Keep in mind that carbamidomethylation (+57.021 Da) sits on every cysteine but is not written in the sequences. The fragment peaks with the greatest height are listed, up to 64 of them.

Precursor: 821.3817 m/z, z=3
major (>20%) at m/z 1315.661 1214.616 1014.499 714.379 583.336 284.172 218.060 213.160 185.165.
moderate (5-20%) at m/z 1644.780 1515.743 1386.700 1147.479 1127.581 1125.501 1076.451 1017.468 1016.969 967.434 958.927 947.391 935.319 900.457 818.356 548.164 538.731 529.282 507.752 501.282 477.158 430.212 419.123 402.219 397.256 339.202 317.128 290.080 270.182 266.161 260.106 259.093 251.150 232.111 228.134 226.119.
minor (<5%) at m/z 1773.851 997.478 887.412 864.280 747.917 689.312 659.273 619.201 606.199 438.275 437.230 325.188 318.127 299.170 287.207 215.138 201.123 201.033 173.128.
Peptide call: LVGCVCEEEATSINWMWLHK (confidence 99%)
Modifications: only the fixed ones | Precursor error: +0.2 ppm | Share of listed intensity explained: 88% | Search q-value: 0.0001 | From protein: Uncharacterized protein (PSYICH_LOCUS10974, A0A9P0CYT5) | Order not shown by the fragments: L1-V2, H19-K20
Marked peaks: 173.128 -> int SI-CO, 185.165 -> a2, 201.123 -> int SI, 213.160 -> b2, 218.060 -> int GC, 228.134 -> int IN, 232.111 -> int CV-CO, 251.150 -> int LH, 259.093 -> int EE, 260.106 -> int CV, 266.161 -> y2-H2O, 270.182 -> b3, 284.172 -> y2, 290.080 -> int CE, 317.128 -> int VGC, 318.127 -> int WM, 397.256 -> y3, 402.219 -> a4, 419.123 -> int CEE, 430.212 -> b4, 437.230 -> int WLH, 477.158 -> int GCVC, 507.752 -> y7 2+, 529.282 -> b5, 548.164 -> int CEEE, 583.336 -> y4, 689.312 -> b6, 714.379 -> y5, 818.356 -> b7, 887.412 -> y14 2+, 900.457 -> y6, 947.391 -> b8, 958.927 -> y15-NH3 2+, 967.434 -> y15 2+, 997.478 -> y7-NH3, 1014.499 -> y7, 1016.969 -> y16 2+, 1017.468 -> y16 2+ iso1, 1076.451 -> b9, 1125.501 -> y18 2+, 1127.581 -> y8, 1147.479 -> b10, 1214.616 -> y9, 1315.661 -> y10, 1386.700 -> y11, 1515.743 -> y12, 1644.780 -> y13

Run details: Sample organism: Psylliodes chrysocephalus. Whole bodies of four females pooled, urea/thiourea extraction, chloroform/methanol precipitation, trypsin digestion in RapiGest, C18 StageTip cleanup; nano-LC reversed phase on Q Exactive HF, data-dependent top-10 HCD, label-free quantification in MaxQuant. Sample details: material: whole body, adult females (pool of 4). The enzyme used for digestion was trypsin. Precursor fragmentation: HCD.